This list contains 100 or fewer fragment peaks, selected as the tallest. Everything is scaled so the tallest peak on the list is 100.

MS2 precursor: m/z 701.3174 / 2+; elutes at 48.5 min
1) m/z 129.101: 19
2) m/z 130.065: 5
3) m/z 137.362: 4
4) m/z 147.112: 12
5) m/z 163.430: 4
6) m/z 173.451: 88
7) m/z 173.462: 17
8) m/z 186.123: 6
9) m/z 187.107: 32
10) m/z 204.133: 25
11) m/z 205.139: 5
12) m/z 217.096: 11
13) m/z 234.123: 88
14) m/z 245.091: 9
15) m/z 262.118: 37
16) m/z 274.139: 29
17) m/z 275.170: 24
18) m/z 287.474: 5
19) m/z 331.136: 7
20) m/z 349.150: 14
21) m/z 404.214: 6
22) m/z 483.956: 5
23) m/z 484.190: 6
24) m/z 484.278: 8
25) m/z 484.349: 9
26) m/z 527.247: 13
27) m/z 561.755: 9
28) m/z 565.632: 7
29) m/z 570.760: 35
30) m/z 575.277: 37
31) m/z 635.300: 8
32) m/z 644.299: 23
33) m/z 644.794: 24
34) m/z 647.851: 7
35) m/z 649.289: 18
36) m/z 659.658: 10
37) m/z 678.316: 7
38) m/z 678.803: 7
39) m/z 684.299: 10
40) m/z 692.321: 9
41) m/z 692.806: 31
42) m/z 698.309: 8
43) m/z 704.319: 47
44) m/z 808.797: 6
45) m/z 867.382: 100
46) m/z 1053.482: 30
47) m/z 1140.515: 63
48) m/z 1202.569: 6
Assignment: NFSK(+58.01)YEGNEAGK
Confidence in the match: likely, 75%
Alternatives: none
Peaks accounted for: 129.101: y1-H2O, 147.112: y1, 186.123: y2-H2O, 187.107: y2-NH3, 204.133: y2, 205.139: y2 iso1, 234.123: a2, 245.091: b2-NH3, 262.118: b2, 274.139: int SK(+58.01), 275.170: y3, 331.136: b3-H2O, 349.150: b3, 404.214: y4, 527.247: y9^2+, 561.755: y10-H2O^2+, 570.760: y10^2+, 575.277: y6, 644.299: y11^2+, 692.806: precursor-NH3^2+, 698.309: b5, 704.319: y7, 867.382: y8, 1053.482: y9, 1140.515: y10

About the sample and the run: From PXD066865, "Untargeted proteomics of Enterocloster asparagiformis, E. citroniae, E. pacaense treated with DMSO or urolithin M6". The proteins had been digested by trypsin. Measured on Orbitrap Fusion.